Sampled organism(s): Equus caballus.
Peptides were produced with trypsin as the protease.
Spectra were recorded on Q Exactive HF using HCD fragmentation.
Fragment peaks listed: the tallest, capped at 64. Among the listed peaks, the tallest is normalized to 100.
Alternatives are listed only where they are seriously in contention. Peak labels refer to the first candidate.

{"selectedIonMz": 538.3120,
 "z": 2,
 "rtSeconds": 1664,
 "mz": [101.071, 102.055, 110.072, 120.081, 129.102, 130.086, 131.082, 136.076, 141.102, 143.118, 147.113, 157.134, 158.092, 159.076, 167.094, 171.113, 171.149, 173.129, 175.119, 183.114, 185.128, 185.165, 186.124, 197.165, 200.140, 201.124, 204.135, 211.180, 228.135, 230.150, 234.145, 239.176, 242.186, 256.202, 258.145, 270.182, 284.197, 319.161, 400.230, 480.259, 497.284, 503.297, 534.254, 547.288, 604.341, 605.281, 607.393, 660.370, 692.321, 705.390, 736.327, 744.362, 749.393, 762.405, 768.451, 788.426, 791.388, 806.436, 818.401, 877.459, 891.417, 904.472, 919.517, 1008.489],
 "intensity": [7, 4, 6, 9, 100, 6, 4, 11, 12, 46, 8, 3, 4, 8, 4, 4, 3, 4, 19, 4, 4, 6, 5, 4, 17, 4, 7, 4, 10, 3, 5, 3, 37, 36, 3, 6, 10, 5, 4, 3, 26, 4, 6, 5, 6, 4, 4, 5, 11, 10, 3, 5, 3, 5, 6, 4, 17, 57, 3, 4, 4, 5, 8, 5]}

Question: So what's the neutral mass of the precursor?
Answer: Evaluating 2 × (m/z − 1.00728) gives 1074.609 Da.

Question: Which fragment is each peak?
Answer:
129.102	a1
158.092	y1-17
175.119	y1
242.186	a2
270.182	b2
503.297	y5
604.341	y6
705.390	y7
806.436	y8
919.517	y9

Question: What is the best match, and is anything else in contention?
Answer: [+57.0215]-VITTTGSAIR
Match confidence: strong, 90%